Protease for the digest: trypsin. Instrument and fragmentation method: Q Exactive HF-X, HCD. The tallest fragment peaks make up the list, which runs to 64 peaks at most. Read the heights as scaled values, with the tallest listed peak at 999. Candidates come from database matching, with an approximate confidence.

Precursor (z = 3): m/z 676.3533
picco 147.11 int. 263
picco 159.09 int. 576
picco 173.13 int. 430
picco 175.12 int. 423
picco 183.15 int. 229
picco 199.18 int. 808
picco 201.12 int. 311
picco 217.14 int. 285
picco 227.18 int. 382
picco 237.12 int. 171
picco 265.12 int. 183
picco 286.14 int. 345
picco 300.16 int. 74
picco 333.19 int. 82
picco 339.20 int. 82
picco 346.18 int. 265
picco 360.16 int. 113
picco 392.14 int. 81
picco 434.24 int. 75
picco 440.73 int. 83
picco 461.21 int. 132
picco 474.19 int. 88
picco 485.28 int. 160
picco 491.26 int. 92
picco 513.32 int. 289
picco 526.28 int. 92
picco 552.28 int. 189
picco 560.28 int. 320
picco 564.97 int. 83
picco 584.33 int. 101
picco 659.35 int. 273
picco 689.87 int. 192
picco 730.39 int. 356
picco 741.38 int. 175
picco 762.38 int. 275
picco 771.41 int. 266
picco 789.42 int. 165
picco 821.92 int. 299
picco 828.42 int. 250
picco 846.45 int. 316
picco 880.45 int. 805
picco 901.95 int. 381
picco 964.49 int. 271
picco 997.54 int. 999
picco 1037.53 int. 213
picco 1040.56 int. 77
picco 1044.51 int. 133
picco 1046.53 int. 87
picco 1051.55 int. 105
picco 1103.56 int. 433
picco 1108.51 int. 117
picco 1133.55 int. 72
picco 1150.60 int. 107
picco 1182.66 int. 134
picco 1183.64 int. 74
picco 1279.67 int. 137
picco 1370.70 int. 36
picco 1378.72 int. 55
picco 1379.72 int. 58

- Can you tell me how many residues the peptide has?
  18 residues.

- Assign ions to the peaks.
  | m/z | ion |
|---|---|
| 175.12 | y1 |
| 762.38 | y7 |
| 1037.53 | y9 |
| 1279.67 | y11 |
| 1378.72 | y12 |
| 689.87 | y12^2+ |
| 771.41 | y13^2+ |
| 821.92 | y14^2+ |
| 964.49 | y17^2+ |
| 286.14 | b3 |
| 1379.72 | y12 isotope |

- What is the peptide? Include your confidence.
  VGEVTYVELFKDAEGKSR
Probability correct: 99%
Other candidates: none found

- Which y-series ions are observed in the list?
  y1, y7, y9, y11, y12, y13, y14 and y17.

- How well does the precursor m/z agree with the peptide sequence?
  m/z calculated: 676.3530. Resulting error: +0.5 ppm.